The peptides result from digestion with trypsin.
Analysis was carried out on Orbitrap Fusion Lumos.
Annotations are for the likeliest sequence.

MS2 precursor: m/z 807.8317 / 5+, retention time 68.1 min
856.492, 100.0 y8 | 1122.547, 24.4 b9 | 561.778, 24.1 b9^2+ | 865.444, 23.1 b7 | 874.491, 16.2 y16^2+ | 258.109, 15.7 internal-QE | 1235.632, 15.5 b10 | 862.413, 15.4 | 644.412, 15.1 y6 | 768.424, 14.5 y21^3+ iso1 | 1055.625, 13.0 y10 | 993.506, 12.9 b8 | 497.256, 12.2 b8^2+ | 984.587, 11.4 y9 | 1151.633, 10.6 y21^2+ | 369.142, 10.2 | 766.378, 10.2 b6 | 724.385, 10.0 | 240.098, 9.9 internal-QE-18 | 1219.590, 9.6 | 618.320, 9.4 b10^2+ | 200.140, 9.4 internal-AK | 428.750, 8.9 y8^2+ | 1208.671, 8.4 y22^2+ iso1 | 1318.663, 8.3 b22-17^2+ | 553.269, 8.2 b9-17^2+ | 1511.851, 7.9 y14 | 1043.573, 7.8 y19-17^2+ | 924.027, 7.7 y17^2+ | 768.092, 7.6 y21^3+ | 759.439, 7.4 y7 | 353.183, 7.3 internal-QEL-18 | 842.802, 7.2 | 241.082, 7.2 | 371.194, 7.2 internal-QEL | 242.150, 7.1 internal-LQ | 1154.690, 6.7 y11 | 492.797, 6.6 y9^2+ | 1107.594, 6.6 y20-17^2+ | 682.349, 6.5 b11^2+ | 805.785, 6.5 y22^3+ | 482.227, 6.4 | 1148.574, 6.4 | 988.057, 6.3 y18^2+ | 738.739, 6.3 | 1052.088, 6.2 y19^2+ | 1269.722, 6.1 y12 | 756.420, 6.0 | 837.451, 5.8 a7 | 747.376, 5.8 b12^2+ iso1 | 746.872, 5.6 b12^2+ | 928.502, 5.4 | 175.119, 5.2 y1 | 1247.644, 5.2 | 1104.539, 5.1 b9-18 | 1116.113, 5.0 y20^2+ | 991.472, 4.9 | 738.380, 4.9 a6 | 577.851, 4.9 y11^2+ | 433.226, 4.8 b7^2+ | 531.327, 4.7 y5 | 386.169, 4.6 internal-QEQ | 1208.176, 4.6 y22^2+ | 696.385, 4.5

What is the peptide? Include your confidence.
KIHEEEVQELQEQLAQQQVHVELDVAKPDLTAALR (prob. 99%)

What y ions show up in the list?
y1, y5, y6, y7, y8, y9, y10, y11, y12, y14, y16, y17, y18, y19, y20, y21 and y22.

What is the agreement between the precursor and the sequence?
By calculation the m/z is 807.8287, which means an error of +3.7 ppm.

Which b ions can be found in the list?
b6, b7, b8, b9, b10, b11 and b12.